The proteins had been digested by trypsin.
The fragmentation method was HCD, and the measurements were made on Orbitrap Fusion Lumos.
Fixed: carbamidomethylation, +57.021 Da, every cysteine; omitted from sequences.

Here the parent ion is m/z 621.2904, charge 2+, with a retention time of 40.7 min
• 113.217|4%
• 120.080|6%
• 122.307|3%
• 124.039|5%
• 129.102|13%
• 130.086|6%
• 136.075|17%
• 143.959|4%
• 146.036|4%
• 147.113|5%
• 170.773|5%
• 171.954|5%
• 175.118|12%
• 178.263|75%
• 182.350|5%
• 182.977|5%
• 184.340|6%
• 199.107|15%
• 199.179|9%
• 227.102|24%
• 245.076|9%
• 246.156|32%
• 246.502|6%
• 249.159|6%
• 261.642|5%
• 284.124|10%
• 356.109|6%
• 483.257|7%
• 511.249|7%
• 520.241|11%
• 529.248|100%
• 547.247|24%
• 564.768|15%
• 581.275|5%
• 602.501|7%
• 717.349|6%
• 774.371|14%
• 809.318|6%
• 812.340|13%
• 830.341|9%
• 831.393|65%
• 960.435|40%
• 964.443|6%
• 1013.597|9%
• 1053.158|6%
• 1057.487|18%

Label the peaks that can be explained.
175.118 y1
246.156 y2
547.247 y5
717.349 y7
774.371 y8
831.393 y9
960.435 y10
1057.487 y11
529.248 y11++
564.768 y12++
520.241 y11-H2O++
199.107 int. PE-CO
227.102 int. PE
245.076 int. ED
284.124 int. PEG
511.249 int. PEGGGL

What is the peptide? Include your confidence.
* [+42.0106]-AAPEGGGLGEDAR: 99%